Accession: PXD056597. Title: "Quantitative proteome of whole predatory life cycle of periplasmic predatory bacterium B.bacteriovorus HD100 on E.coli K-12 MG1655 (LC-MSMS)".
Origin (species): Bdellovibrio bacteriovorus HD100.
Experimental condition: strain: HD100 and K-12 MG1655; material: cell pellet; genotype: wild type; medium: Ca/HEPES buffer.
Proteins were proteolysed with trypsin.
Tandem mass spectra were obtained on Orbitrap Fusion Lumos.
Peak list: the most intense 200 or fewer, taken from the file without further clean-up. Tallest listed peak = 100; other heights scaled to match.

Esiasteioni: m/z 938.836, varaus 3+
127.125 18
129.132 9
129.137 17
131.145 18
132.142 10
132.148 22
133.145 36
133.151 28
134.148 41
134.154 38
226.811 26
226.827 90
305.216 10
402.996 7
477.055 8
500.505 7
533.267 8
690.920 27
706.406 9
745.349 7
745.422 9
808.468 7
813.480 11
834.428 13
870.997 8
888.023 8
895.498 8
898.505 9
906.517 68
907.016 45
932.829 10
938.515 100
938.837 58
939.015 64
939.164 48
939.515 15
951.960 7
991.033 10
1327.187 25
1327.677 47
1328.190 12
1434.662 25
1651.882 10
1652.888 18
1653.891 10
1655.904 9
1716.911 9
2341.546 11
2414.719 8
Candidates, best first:
  (+304.21)-TTAQIEK(+304.21)PWMADTISPSSSR (low)
Observed mass: 2813.486 Da
Assigned peaks: 938.837 p^3 | 939.164 p^3 isotope | 134.148 reporter ion | 134.154 reporter ion | 133.145 reporter ion | 133.151 reporter ion | 690.920 b7^2 | 1434.662 y13 | 132.148 reporter ion | 131.145 reporter ion | 127.125 reporter ion | 129.137 reporter ion | 834.428 y8 | 991.033 b12^2 | 132.142 reporter ion | 305.216 cleaved tag | 932.829 p-H2O^3 | 706.406 b4 | 129.132 reporter ion | 533.267 y5